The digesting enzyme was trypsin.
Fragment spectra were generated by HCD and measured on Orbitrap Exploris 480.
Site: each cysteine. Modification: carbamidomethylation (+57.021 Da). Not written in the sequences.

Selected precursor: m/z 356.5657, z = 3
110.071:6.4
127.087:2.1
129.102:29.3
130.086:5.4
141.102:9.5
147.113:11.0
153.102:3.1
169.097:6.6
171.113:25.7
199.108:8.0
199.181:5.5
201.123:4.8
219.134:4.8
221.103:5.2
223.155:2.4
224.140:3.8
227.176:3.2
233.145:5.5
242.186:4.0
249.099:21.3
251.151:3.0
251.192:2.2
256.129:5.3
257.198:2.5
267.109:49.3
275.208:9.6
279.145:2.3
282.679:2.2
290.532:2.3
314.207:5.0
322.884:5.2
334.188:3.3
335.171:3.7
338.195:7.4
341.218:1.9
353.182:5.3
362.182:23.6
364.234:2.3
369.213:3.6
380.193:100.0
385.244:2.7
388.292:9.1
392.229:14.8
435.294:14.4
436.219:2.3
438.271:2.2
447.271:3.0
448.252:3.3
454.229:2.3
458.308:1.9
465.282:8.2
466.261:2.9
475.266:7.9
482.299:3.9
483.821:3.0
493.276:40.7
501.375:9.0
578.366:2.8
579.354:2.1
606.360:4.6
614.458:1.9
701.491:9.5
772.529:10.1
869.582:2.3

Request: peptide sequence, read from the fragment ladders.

Charge 3+ and m/z 356.5657 put the neutral mass of the precursor at 1066.675 Da.

Stepping through the y ions from the C-terminus, beginning from water plus a proton (19.018):
y1 147.113: +128.095 = K
y2 275.208: +128.095 = K
y3 388.292: +113.084 = L/I
y4 501.375: +113.083 = L/I
y5 614.458: +113.083 = L/I
y6 701.491: +87.033 = S
y7 772.529: +71.038 = A
y8 869.582: +97.053 = P
Final y -> MH+: 198.10 = a gap that may be P + T (this step gives no order)

b series | from N-terminus | start H+ (1.007):
b2 199.108: +198.101 = a gap that may be P + T (this step gives no order)
b? 454.229: +255.121 = a stretch that the mass alone does not identify

So far the sequence reads [198.101]PASLLLKK, with masses in place of the unread parts. Read L as L or I.

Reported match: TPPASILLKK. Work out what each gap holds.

The gap of 198.101 is TP, calculated 198.100.
Total: 1066.675 Da calculated, 1066.675 Da from the precursor.

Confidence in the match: 99%
Marked peaks:
y1-H2O: 129.102
a2: 171.113
y8++: 435.294
y1: 147.113
y7: 772.529
y2: 275.208
y6: 701.491
y3: 388.292
y4: 501.375
b2: 199.108
y1-NH3: 130.086
PPAS internal: 353.182
PAS internal: 256.129
y9+++: 322.884
SIL internal: 314.207
PASIL internal: 482.299
PASI internal: 369.213
y9++: 483.821
ASIL internal: 385.244
y2-H2O: 257.198
b5: 454.229
y8: 869.582
y8+++: 290.532
b5-H2O: 436.219
y4++: 251.192
PPASIL internal: 579.354
y5: 614.458